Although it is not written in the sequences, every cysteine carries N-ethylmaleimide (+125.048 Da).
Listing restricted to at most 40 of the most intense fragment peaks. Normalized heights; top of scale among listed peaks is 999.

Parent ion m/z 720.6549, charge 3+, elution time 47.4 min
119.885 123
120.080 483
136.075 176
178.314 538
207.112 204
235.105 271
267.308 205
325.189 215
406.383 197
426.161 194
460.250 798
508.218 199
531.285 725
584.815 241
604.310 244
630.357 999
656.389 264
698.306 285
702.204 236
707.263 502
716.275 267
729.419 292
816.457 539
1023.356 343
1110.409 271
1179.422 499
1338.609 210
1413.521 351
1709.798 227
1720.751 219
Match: AYYHDEDESSFSVVAGGAAGK - probable
Modifications: none | Formula: C94H134N24O35 | Calculated mass: 2158.9443 Da | Mass error: -0.7 ppm | Explained intensity: 65% | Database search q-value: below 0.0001 | Measured neutral mass: 2158.943 Da | Cleavage: one end was not made by the enzyme | Order not fixed by the main ion series: A1-Y2, Y3-E8, S10-F11, G16-K21
Peak assignments:
ion	m/z
y6	460.250
y7	531.285
y8	630.357
y9	729.419
y10	816.457
b2	235.105
b8	1023.356
b9	1110.409
b12++	716.275
b10-H2O	1179.422
b12-H2O	1413.521
b12-H2O++	707.263
a2	207.112
imm. F	120.080
imm. Y	136.075

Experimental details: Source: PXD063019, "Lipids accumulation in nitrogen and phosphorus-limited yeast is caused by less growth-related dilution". Species in the dataset: Yarrowia lipolytica and Rhodotorula toruloides. Sample details: strain: IFO0880; material: cells; method: label-free data-dependent acquisition, Orbitrap Fusion Lumos. Proteins were cut into peptides with trypsin. Fragmentation | HCD.